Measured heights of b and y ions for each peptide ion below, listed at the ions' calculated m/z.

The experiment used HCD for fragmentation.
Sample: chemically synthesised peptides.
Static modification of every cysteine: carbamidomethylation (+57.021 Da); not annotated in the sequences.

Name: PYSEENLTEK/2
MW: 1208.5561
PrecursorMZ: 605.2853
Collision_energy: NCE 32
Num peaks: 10
147.113 25 y1
261.123 31 b2
276.155 12 y2
348.155 10 b3
377.203 18 y3
604.330 8 y5
733.373 13 y6
862.415 18 y7
949.447 100 y8
1112.511 57 y9

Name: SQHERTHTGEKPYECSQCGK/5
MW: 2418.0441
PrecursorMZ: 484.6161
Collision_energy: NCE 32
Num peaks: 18
147.113 17 y1
182.586 6 y3++
204.134 32 y2
216.098 18 b2
364.165 100 y3
438.707 15 b7++
489.231 13 b8++
492.223 20 y4
517.915 12 b13+++
560.929 39 b14+++
579.255 35 y5
582.263 28 b10++
614.273 15 b15+++
643.283 20 b16+++
646.311 9 b11++
721.806 8 y12++
739.286 14 y6
840.890 7 b14++

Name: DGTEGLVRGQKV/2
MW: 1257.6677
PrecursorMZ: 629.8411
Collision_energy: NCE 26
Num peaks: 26
118.086 1 y1
173.056 3 b2
246.181 20 y2
274.103 19 b3
374.240 1 y3
403.146 8 b4
428.772 10 y8++
431.261 8 y4
460.167 5 b5
493.293 16 y9++
507.254 1 b10++
543.817 20 y10++
571.302 16 b11++
572.328 100 y11++
573.251 10 b6
587.362 21 y5
672.320 5 b7
686.431 29 y6
799.515 10 y7
828.421 13 b8
856.536 50 y8
885.442 5 b9
985.579 20 y9
1013.501 38 b10
1086.627 1 y10
1141.596 2 b11

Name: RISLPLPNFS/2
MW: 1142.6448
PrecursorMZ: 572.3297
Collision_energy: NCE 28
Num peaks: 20
106.050 1 y1
253.118 12 y2
270.192 1 b2
284.184 4 b5++
340.726 1 b6++
357.224 1 b3
367.161 1 y3
389.253 6 b7++
446.274 5 b8++
464.214 41 y4
470.309 14 b4
519.808 16 b9++
567.361 1 b5
577.298 1 y5
674.351 3 y6
680.445 100 b6
777.498 1 b7
787.435 1 y7
891.541 27 b8
1038.609 1 b9

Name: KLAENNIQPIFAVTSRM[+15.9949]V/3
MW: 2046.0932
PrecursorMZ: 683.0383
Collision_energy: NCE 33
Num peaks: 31
118.086 6 y1
242.186 6 b2
265.122 8 y2
278.658 1 b5++
305.155 2 y5++
313.223 7 b3
335.680 22 b6++
354.689 4 y6++
392.222 23 b7++
421.223 9 y3
442.266 11 b4
456.251 27 b8++
463.742 5 y8++
504.777 38 b9++
508.255 30 y4
556.309 9 b5
561.319 7 b10++
568.810 13 y10++
609.302 90 y5
634.854 5 b11++
670.352 85 b6
708.371 58 y6
779.408 58 y7
783.436 53 b7
891.997 2 b16++
911.495 100 b8
926.476 97 y8
1039.560 7 y9
1121.631 16 b10
1136.613 31 y10
1339.737 2 b12

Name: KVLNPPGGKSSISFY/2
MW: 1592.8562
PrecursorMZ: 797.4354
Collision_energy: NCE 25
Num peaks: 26
182.081 11 y1
228.171 8 b2
329.150 16 y2
341.255 28 b3
416.182 6 y3
455.298 41 b4
529.266 2 y4
533.306 4 b11++
552.350 11 b5
570.290 32 y11++
589.848 9 b12++
616.298 3 y5
633.364 11 b13++
703.330 2 y6
706.898 38 b14++
763.446 3 b8
891.541 7 b9
945.468 5 y9
978.573 2 b10
1042.520 21 y10
1065.605 3 b11
1139.573 100 y11
1178.689 12 b12
1253.616 13 y12
1265.721 4 b13
1366.700 9 y13

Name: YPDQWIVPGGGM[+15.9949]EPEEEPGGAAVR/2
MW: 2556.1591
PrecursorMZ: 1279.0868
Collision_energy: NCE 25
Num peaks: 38
175.119 6 y1
261.123 1 b2
274.187 2 y2
345.224 3 y3
376.150 2 b3
416.262 1 y4
473.283 1 y5
504.209 9 b4
530.305 1 y6
627.357 24 y7
690.288 16 b5
756.400 6 y8
803.372 39 b6
828.370 9 y17++
877.904 3 y18++
885.442 11 y9
902.441 100 b7
999.493 2 b8
1014.485 1 y10
1027.486 1 y20++
1056.515 2 b9
1091.515 2 y21++
1111.538 10 y11
1113.536 2 b10
1197.555 1 y23++
1240.580 2 y12
1317.593 1 b12
1387.616 1 y13
1444.637 2 y14
1446.636 2 b13
1501.659 2 y15
1558.680 2 y16
1655.733 57 y17
1672.731 1 b15
1754.801 9 y18
1801.774 1 b16
1867.885 3 y19
1930.816 1 b17

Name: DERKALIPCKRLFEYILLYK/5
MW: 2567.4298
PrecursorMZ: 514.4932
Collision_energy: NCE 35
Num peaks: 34
147.113 44 y1
212.134 3 y3++
245.077 3 b2
268.676 12 y4++
300.659 4 b5++
310.176 100 y2
325.218 2 y5++
357.201 19 b6++
401.178 2 b3
413.743 45 b7++
423.260 58 y3
456.591 1 b11+++
462.269 3 b8++
494.285 2 b12+++
529.273 4 b4
536.344 95 y4
542.284 2 b9++
543.308 4 b13+++
581.660 3 y13+++
586.322 36 b14+++
600.310 5 b5
640.677 45 b15+++
649.428 12 y5
678.372 6 b16+++
713.394 16 b6
740.924 1 b12++
743.445 1 y11++
812.492 2 y6
814.459 1 b13++
823.460 1 y12++
826.478 21 b7
878.980 17 b14++
960.512 13 b15++
1017.054 1 b16++

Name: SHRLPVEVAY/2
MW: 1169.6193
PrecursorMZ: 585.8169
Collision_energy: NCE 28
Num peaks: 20
182.081 19 y1
225.098 3 b2
253.118 21 y2
296.172 1 b5++
345.706 4 b6++
352.187 2 y3
381.199 3 b3
410.227 48 b7++
459.761 100 b8++
494.283 5 b4
495.280 53 b9++
542.301 1 y9++
591.336 1 b5
677.350 2 y6
690.405 8 b6
790.435 1 y7
819.447 39 b7
918.516 25 b8
946.536 4 y8
989.553 13 b9

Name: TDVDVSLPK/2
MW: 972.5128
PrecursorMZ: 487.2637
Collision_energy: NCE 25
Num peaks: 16
147.113 2 y1
217.082 76 b2
244.166 29 y2
316.150 11 b3
357.250 5 y3
379.226 7 y7++
431.177 8 b4
436.740 1 y8++
444.282 15 y4
530.246 3 b5
543.350 21 y5
617.278 2 b6
658.377 71 y6
730.362 1 b7
757.445 100 y7
872.472 19 y8

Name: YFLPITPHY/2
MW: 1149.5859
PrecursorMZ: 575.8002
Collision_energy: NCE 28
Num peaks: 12
182.081 50 y1
311.139 97 b2
319.140 8 y2
364.192 32 y6++
416.193 33 y3
420.734 18 y7++
424.223 11 b3
517.241 8 y4
630.325 5 y5
727.377 100 y6
840.461 36 y7
987.530 4 y8

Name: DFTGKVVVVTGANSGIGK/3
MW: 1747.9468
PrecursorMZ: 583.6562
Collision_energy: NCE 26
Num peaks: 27
147.113 4 y1
204.134 12 y2
263.103 10 b2
317.218 3 y3
352.190 2 y8++
364.150 4 b3
374.240 5 y4
402.714 33 y9++
423.740 11 b8++
452.248 6 y10++
461.272 9 y5
473.274 5 b9++
523.798 9 b10++
549.267 4 b5
575.315 23 y6
646.352 22 y7
648.335 15 b6
693.409 7 y15++
703.373 91 y8
743.933 15 y16++
747.404 46 b7
804.421 100 y9
846.472 83 b8
903.489 22 y10
945.540 30 b9
1002.558 4 y11
1103.609 1 b11

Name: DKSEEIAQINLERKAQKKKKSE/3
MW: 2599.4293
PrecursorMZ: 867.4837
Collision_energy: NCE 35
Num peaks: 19
148.060 6 y1
235.092 5 y2
244.129 85 b2
331.161 26 b3
363.187 67 y3
460.204 12 b4
491.282 52 y4
589.246 22 b5
619.377 28 y5
702.330 14 b6
747.472 10 y6
793.970 14 y13++
850.513 15 y14++
914.542 27 y15++
950.060 89 y16++
1006.602 45 y17++
1071.124 39 y18++
1135.645 41 y19++
1179.161 100 y20++

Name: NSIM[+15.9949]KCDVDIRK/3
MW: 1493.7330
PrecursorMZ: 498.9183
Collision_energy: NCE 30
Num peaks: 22
147.113 11 y1
202.082 43 b2
208.653 11 y3++
266.166 8 y4++
303.214 7 y2
315.166 11 b3
315.700 43 y5++
373.214 6 y6++
416.298 89 y3
433.181 8 b7++
453.229 16 y7++
462.202 4 b4
517.277 33 y8++
531.325 82 y4
590.794 100 y9++
630.393 24 y5
647.336 83 y10++
690.852 52 y11++
745.420 19 y6
865.354 14 b7
905.451 24 y7
1033.546 11 y8